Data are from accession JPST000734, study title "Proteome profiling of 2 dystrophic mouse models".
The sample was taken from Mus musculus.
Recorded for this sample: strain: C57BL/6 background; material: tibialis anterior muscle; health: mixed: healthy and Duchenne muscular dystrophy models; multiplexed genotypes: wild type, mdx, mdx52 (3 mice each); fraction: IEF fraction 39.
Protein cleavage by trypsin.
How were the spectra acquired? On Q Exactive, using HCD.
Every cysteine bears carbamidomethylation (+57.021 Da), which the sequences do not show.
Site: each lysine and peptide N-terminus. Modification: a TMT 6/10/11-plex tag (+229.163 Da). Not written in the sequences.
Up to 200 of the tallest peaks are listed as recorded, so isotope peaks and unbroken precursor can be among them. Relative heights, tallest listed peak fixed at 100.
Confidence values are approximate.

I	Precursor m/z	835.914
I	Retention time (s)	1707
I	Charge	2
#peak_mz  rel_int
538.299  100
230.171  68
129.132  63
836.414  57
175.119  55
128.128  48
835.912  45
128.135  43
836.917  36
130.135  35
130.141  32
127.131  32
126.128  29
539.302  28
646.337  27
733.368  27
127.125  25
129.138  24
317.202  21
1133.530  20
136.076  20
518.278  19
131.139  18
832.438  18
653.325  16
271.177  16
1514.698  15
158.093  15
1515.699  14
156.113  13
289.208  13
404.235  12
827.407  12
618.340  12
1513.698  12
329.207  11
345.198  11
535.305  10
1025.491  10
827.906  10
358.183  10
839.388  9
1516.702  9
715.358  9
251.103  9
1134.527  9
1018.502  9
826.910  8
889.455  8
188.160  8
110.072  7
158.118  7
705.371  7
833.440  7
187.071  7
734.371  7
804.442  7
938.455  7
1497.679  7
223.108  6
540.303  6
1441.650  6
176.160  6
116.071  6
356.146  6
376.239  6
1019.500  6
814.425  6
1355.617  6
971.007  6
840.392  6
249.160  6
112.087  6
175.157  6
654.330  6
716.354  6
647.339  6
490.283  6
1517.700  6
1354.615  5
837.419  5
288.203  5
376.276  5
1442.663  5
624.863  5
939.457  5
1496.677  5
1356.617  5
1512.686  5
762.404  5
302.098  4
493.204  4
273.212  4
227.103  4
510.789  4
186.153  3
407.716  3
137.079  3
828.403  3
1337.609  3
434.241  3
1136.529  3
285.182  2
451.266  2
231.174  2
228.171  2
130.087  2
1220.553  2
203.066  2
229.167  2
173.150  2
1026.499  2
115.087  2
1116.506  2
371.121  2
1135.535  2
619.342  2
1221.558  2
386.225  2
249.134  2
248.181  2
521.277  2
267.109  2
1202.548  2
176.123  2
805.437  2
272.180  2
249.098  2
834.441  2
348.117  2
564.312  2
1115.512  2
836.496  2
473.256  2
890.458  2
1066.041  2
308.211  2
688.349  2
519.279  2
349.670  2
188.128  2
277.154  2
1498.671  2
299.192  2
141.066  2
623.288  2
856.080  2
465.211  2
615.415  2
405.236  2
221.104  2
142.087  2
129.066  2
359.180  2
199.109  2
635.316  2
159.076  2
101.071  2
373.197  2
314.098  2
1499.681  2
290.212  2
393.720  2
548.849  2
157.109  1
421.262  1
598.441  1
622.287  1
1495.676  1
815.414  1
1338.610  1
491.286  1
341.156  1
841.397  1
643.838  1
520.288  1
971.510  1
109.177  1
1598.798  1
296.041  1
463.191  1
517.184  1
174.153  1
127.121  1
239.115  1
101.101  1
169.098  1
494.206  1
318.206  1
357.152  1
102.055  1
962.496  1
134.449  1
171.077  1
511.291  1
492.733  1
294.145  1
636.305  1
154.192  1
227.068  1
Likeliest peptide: SSNQSVGEDSYLR
Conf.: very high, 99%
Competing matches: -
Share of listed intensity explained: 79% | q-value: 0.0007 | Protein match: SURP and G-patch domain-containing protein 2 (Sugp2, Q8CH09) | Organism: Mus musculus | Neutral mass: 1669.813 Da
Assigned peaks: 101.071 (imm. Q), 102.055 (imm. E), 112.087 (imm. R-NH3), 126.128 (tag reporter), 127.121 (tag reporter), 127.125 (tag reporter), 127.131 (tag reporter), 128.128 (tag reporter), 128.135 (tag reporter), 129.132 (tag reporter), 129.138 (tag reporter), 130.135 (tag reporter), 130.141 (tag reporter), 131.139 (tag reporter), 136.076 (imm. Y), 137.079 (imm. Y isotope), 157.109 (y(1)-H2O), 158.093 (y(1)-NH3), 159.076 (internal GE-CO), 175.119 (y(1)), 176.123 (y(1) isotope), 187.071 (internal GE), 203.066 (internal DS), 223.108 (internal SY-CO), 230.171 (whole tag), 231.174 (whole tag isotope), 249.160 (internal YL-CO), 251.103 (internal SY), 271.177 (y(2)-NH3), 272.180 (y(2)-NH3 isotope), 277.154 (internal YL), 288.203 (y(2)), 289.208 (a(1)), 290.212 (a(1) isotope), 302.098 (internal GED), 317.202 (b(1)), 318.206 (b(1) isotope), 376.239 (a(2)), 386.225 (b(2)-H2O), 404.235 (b(2)), 405.236 (b(2) isotope), 434.241 (y(3)-NH3), 451.266 (y(3)), 490.283 (a(3)), 491.286 (a(3) isotope), 518.278 (b(3)), 519.279 (b(3) isotope), 520.288 (y(4)-H2O), 521.277 (y(4)-NH3), 538.299 (y(4)), 539.302 (y(4) isotope), 540.303 (y(4) 2nd isotope), 618.340 (a(4)), 619.342 (a(4) isotope), 635.316 (y(5)-H2O), 636.305 (y(5)-NH3), 646.337 (b(4)), 647.339 (b(4) isotope), 653.325 (y(5)), 654.330 (y(5) isotope), 705.371 (a(5)), 715.358 (b(5)-H2O), 733.368 (b(5)), 734.371 (b(5) isotope), 804.442 (a(6)), 814.425 (b(6)-H2O), 815.414 (b(6)-NH3), 826.910 (precursor-H2O++), 827.407 (precursor-NH3++), 827.906 (precursor-NH3++ isotope), 828.403 (precursor-NH3++ 2nd isotope), 832.438 (b(6)), 833.440 (b(6) isotope), 834.441 (b(6) 2nd isotope), 835.912 (precursor++), 836.414 (precursor++ isotope), 836.917 (precursor++ 2nd isotope), 837.419 (precursor++ 3rd isotope), 839.388 (y(7)), 840.392 (y(7) isotope), 841.397 (y(7) 2nd isotope), 889.455 (b(7)), 890.458 (b(7) isotope), 938.455 (y(8)), 939.457 (y(8) isotope), 1018.502 (b(8)), 1019.500 (b(8) isotope), 1025.491 (y(9)), 1026.499 (y(9) isotope), 1115.512 (b(9)-H2O), 1116.506 (b(9)-NH3), 1133.530 (b(9)), 1134.527 (b(9) isotope), 1135.535 (b(9) 2nd isotope), 1136.529 (y(10)-NH3), 1202.548 (b(10)-H2O), 1220.553 (b(10)), 1221.558 (b(10) isotope), 1337.609 (y(12)-NH3), 1338.610 (y(12)-NH3 isotope), 1354.615 (y(12)), 1355.617 (y(12) isotope), 1356.617 (y(12) 2nd isotope)